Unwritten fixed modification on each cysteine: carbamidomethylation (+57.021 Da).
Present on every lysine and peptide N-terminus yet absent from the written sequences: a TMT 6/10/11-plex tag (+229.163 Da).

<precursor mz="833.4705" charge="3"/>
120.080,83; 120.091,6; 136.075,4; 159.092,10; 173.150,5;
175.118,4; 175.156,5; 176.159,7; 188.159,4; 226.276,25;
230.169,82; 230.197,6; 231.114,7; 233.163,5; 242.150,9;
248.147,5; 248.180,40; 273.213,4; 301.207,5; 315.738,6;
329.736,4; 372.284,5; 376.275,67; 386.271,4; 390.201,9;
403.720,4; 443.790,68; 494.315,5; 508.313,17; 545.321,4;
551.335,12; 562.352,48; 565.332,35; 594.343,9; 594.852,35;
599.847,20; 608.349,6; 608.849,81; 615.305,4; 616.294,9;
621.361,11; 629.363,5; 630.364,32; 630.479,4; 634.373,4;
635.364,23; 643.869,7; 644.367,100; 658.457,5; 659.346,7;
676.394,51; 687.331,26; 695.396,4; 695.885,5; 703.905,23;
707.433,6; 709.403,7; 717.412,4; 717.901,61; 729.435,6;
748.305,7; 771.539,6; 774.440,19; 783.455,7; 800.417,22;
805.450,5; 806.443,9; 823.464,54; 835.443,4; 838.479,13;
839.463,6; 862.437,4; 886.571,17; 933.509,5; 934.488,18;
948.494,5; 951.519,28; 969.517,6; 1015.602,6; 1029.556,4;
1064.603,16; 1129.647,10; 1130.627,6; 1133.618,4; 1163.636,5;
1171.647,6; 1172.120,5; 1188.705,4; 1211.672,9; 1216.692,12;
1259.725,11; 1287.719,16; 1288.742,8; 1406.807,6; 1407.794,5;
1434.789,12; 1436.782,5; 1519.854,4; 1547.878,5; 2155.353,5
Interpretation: AKLDENSAFLQFNWK
Conf.: secure, 99%
Modifications: only the fixed ones
Chemical formula: C108[13C]12H183N24[15N]3O30
Share of listed intensity explained: 67%
Cleavages seen: 14 of 14
Protein: Spectrin alpha chain, non-erythrocytic 1 (SPTAN1, Q13813)
Residues: 1970-1984
Protein's organism: Homo sapiens
Residues the ladder does not order: none
Peak assignments: 376.275 y1; 562.352 y2; 676.394 y3; 823.464 y4; 951.519 y5; 1064.603 y6; 1211.672 y7; 301.207 b1; 658.457 b2; 329.736 b2++; 771.539 b3; 386.271 b3++; 886.571 b4; 443.790 b4++; 1015.602 b5; 508.313 b5++; 1129.647 b6; 565.332 b6++; 1216.692 b7; 608.849 b7++; 1287.719 b8; 644.367 b8++; 1434.789 b9; 717.901 b9++; 1547.878 b10; 774.440 b10++; 838.479 b11++; 545.321 y2-NH3; 805.450 y4-H2O; 806.443 y4-NH3; 403.720 y4-NH3++; 934.488 y5-NH3; 599.847 b7-H2O++; 635.364 b8-H2O++; 273.213 a1; 1259.725 a8; 242.150 internal LQ; 120.080 immonium F; 159.092 immonium W; 230.169 tag ion

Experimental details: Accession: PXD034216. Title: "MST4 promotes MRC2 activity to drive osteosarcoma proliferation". The biological source of the sample is Homo sapiens. Sample details: strain: SaOS-2; material: osteosarcoma cells; tmt mix: MST4 overexpression and empty vector control, three replicates each. Proteins were cut into peptides with trypsin. Instrument: Orbitrap Fusion, HCD.